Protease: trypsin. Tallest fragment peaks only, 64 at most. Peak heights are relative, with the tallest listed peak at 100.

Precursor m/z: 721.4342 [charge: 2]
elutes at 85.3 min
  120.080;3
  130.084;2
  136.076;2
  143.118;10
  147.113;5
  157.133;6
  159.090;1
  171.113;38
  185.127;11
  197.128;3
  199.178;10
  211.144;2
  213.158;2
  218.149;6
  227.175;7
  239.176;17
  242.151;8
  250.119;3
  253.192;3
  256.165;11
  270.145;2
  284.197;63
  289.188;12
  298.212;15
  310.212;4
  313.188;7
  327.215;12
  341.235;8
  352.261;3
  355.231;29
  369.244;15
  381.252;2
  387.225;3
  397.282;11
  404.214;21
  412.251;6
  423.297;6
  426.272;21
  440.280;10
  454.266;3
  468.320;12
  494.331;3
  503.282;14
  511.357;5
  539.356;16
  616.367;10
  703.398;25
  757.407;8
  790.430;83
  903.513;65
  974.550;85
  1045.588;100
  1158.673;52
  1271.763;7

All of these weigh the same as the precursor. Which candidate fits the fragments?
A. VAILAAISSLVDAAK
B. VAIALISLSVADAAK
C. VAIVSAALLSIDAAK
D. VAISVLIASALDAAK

VAILAAISSLVDAAK (A).

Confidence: high
Ions assigned: 147.113 is y1 | 218.149 is y2 | 289.188 is y3 | 404.214 is y4 | 503.282 is y5 | 616.367 is y6 | 703.398 is y7 | 790.430 is y8 | 903.513 is y9 | 974.550 is y10 | 1045.588 is y11 | 1158.673 is y12 | 1271.763 is y13 | 171.113 is b2 | 284.197 is b3 | 397.282 is b4 | 468.320 is b5 | 539.356 is b6 | 130.084 is y1-NH3 | 143.118 is a2 | 511.357 is a6 | 157.133 is internal-AI-CO | 185.127 is internal-AI | 199.178 is internal-IL-CO | 213.158 is internal-LV | 227.175 is internal-IL | 256.165 is internal-LAA | 298.212 is internal-AIL | 387.225 is internal-SSLV